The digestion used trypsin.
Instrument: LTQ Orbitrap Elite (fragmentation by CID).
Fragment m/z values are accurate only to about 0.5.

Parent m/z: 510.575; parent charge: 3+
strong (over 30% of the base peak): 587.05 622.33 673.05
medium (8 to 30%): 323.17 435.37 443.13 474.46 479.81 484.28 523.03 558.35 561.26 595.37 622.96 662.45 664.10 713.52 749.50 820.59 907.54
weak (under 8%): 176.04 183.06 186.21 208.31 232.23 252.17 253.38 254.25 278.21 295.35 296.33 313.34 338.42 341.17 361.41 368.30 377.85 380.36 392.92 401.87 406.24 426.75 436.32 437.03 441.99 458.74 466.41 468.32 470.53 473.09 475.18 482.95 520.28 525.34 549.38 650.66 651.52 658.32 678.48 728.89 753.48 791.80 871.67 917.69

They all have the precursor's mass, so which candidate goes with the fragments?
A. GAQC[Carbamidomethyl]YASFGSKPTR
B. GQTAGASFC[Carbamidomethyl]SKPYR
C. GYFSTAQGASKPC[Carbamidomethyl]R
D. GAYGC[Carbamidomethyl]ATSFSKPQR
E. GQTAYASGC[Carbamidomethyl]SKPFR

B, which is GQTAGASFC[Carbamidomethyl]SKPYR. Matching b and y ions: 3 for A, 10 for B, 3 for C, 1 for D and 5 for E.

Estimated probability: 99%
Ion assignments: 186.21 b2, 341.17 b4-NH3, 435.37 y3, 484.28 b10^2+, 523.03 y8^2+, 558.35 y9^2+, 587.05 y10^2+, 622.33 y11^2+, 664.10 y12-H2O^2+, 673.05 y12^2+, 678.48 b13^2+